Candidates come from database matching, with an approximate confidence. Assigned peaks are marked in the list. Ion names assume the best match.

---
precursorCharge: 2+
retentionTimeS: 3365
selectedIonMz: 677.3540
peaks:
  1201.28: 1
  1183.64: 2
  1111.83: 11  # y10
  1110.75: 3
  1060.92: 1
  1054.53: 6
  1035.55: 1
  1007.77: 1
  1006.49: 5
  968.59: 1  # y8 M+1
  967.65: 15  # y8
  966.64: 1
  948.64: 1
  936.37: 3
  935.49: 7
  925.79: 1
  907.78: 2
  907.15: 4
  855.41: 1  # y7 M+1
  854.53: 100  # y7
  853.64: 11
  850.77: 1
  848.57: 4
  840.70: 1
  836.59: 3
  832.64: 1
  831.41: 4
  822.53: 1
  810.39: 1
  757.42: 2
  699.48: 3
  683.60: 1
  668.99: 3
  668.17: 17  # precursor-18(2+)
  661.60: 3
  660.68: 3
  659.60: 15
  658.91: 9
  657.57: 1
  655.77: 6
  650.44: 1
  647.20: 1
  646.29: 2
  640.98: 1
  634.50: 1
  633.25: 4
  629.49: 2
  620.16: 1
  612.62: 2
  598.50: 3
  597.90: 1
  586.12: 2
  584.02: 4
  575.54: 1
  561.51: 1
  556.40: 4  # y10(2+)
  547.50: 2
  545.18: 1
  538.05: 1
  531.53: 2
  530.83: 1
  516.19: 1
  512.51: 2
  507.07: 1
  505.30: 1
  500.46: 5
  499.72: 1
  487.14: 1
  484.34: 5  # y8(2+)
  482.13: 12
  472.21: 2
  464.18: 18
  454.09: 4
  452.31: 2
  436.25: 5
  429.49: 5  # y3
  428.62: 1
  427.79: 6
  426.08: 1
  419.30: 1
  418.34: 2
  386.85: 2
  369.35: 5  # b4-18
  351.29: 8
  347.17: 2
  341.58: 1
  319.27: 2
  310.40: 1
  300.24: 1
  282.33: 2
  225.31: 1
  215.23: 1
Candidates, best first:
1) ELGSLPQEAFEK[+6.0201] [confident, 99%]
Formula: C54[13C]6H94N14O21
Theoretical neutral mass: 1352.6919 Da
Precursor error: +1.1 ppm
Explained intensity: 41%
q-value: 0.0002
Protein match: Structural maintenance of chromosomes protein 3 (Smc3, Q9CW03)
Precursor neutral mass: 1352.693 Da
Order taken from the database: E1-L2, G3-S4, P6-A9, F10-K12

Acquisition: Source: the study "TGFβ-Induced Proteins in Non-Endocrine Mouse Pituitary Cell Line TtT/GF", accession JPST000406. The specimen is from Mus musculus. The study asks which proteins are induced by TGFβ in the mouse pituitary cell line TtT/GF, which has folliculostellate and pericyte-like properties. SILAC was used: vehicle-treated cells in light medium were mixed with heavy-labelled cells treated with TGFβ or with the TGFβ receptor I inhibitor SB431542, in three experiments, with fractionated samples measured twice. Sample conditions: strain: TtT/GF; material: cultured cells; silac mix: vehicle (light) and SB431542 TGFβ receptor I inhibitor (heavy); fraction: fraction 3. Proteins were digested with trypsin. These spectra were measured on LTQ Orbitrap. Fragments were measured at unit resolution, so match them within 0.5 m/z.